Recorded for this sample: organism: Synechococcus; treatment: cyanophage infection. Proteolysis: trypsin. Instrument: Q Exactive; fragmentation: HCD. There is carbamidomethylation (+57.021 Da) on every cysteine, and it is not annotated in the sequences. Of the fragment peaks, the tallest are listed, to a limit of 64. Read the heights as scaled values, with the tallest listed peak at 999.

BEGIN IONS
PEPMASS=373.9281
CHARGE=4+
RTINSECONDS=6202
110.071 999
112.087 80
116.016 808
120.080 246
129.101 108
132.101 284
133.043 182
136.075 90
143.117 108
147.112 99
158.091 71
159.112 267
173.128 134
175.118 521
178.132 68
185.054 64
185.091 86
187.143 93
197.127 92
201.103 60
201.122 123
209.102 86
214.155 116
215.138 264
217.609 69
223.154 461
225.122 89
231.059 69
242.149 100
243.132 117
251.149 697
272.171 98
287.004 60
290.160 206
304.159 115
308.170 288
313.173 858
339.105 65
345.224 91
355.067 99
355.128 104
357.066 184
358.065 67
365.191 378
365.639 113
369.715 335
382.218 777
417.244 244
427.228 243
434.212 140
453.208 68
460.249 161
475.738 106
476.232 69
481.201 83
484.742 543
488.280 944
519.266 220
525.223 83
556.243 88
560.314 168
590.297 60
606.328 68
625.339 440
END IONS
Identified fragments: 110.071 is H immonium, 488.280 is y4, 313.173 is y5(2+), 251.149 is b2, 484.742 is y8(2+), 175.118 is y1, 223.154 is a2, 625.339 is y5, 365.191 is b4, 369.715 is y6(2+), 308.170 is b3, 215.138 is internal LE-CO, 417.244 is y3, 427.228 is y7(2+), 290.160 is b3-H2O, 133.043 is C(cam) immonium, 243.132 is internal LE, 304.159 is y2, 475.738 is y8-H2O(2+), 225.122 is internal LE-H2O, 556.243 is y9-NH3(2+), 209.102 is internal HA, 525.223 is b5, 481.201 is internal DDLH, 112.087 is R-NH3 immonium, 158.091 is y1-NH3, 231.059 is internal DD, 476.232 is y8-NH3(2+)
Putative IDs:
1) HIGGCDDLHALER: 0.99
Formula: C61H97N21O21S; Monoisotopic mass: 1491.6889 Da; Matched intensity: 61%; Bonds covered: 11 of 12; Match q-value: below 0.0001